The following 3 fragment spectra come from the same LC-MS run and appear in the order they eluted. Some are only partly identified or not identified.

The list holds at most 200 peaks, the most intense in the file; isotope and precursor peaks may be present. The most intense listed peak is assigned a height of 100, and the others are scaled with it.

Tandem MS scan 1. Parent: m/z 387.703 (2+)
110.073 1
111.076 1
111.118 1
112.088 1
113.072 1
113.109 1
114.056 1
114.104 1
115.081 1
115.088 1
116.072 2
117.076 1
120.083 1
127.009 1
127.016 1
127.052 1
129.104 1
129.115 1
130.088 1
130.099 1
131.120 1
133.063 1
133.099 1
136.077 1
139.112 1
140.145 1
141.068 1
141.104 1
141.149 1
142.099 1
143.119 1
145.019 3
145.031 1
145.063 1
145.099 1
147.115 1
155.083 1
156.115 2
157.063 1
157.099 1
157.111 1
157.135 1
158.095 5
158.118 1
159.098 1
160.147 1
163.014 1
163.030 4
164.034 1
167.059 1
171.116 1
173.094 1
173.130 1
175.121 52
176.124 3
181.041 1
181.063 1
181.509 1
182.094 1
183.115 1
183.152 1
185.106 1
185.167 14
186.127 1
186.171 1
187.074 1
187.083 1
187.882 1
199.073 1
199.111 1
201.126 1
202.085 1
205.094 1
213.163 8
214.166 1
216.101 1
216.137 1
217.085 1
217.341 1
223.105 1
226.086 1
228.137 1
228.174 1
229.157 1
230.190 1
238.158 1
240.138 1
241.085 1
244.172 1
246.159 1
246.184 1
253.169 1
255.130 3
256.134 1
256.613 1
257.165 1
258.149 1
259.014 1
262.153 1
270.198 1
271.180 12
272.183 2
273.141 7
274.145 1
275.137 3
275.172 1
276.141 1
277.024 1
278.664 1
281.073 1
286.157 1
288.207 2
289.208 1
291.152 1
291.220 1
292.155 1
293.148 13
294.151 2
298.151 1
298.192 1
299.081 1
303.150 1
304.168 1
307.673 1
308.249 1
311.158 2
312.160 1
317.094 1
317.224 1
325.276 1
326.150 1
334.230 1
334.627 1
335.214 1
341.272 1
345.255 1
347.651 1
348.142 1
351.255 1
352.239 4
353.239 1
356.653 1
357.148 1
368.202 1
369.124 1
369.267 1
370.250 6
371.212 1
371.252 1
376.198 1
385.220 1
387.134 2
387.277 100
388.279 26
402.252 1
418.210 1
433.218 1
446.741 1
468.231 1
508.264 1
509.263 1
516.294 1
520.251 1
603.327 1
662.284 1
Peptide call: unidentified

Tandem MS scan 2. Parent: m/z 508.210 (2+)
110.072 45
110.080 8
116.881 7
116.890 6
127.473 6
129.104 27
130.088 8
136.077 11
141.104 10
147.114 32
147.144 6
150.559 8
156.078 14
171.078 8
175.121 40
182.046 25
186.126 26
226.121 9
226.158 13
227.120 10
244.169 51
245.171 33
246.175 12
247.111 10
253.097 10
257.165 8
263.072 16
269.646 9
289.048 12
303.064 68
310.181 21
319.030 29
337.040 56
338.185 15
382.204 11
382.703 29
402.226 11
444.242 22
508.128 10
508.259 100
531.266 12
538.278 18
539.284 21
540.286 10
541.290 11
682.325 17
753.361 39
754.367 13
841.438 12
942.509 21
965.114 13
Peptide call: DM[+15.9949]ASQEYR
Probability correct: 0.55
Matched peaks: 136.08 imm Y, 175.12 y1, 263.07 b2, 338.19 y2, 682.33 y5, 753.36 y6, 754.37 y6 M+1

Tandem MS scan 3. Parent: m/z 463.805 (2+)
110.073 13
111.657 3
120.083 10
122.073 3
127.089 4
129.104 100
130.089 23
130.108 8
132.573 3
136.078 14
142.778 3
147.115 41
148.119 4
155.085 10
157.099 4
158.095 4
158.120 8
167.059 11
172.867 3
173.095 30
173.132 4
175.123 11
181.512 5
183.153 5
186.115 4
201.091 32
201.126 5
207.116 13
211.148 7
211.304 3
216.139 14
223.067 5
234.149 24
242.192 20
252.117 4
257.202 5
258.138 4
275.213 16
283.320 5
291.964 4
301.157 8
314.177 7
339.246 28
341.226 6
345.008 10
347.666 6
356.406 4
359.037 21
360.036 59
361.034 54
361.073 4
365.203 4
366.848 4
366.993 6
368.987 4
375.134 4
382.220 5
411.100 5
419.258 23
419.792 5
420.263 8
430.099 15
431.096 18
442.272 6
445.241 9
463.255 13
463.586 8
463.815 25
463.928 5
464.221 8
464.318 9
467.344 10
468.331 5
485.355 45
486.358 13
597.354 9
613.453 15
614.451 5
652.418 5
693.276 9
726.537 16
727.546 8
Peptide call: AELKPIKK
Probability correct: 0.80
Matched peaks: 129.10 y1-H2O, 130.09 y1-NH3, 130.11 y1-H2O M+1, 147.12 y1, 148.12 y1 M+1, 173.10 a2, 201.09 b2, 257.20 y2-H2O, 275.21 y2, 314.18 b3, 442.27 b4, 463.82 p^2, 464.32 p^2 M+1, 467.34 y4-H2O, 468.33 y4-NH3, 485.36 y4, 486.36 y4 M+1, 613.45 y5, 614.45 y5 M+1, 652.42 b6, 726.54 y6, 727.55 y6 M+1

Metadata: Taxonomy: Drosophila melanogaster. The study asks how the ER protein Gore-tex/Osiris23 (Gox) drives nanopore formation in Drosophila olfactory hair cuticle through ER-phagy and endocytosis. Affinity purification mass spectrometry of tagged Gox expressed in S2 cells was used to find interacting proteins, and a PTM analysis mapped Gox ubiquitination sites. S2 cells transfected with HA- or Flag-tagged Gox; RIPA lysis; immunoprecipitation with antibody magnetic beads; digestion; nanoLC C18 with LTQ-Orbitrap Velos Pro (CID, experiment 1) or Orbitrap Eclipse with Aurora column (HCD, experiments 2-3), data-dependent. Sample conditions: strain: Schneider 2 (S2) cells; material: cultured cells; medium: Sf-900II serum-free medium. enzyme=trypsin.